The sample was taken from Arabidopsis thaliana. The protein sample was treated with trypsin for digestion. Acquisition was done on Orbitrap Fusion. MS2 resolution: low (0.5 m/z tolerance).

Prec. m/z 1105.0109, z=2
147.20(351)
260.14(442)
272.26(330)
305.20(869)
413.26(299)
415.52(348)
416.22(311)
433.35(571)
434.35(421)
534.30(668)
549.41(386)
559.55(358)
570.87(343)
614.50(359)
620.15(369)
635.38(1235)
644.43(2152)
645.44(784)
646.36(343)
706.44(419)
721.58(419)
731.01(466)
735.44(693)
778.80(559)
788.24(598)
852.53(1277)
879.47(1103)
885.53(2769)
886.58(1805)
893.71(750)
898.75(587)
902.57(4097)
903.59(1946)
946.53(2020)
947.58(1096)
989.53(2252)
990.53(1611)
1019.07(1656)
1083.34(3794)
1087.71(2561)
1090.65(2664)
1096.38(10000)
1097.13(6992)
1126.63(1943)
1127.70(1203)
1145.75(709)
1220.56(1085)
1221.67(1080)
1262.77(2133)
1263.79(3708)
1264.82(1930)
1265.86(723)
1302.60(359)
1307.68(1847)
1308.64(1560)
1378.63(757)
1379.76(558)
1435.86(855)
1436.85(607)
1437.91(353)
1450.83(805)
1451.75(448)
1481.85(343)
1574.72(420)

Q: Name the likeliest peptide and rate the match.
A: TASYSSYADHHSPGLTTQGTK, 99%

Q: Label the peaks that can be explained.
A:
y1: 147.20
b3: 260.14
y3: 305.20
y4-NH3: 416.22
y4: 433.35
y5: 534.30
y6: 635.38
y9-NH3: 885.53
y9-NH3 13C: 886.58
y9: 902.57
y9 13C: 903.59
b9: 946.53
b9 13C: 947.58
y10: 989.53
y10 13C: 990.53
y19^2: 1019.07
b10: 1083.34
prec-H2O^2: 1096.38
y11: 1126.63
y11 13C: 1127.70
b11: 1220.56
y12: 1263.79
y12 13C: 1264.82
b12: 1307.68
b12 13C: 1308.64
y13: 1378.63
y13 13C: 1379.76
b15: 1574.72

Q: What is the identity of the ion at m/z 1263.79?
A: The peak at m/z 1263.79 belongs to y12, i.e. the last 12 residues (HHSPGLTTQGTK), charge 1+.

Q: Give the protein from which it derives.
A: Protein REDUCED CHLOROPLAST COVERAGE 1 (REC1, F4HS99), residues 1309 to 1329; number of other genes with the same peptide: 4.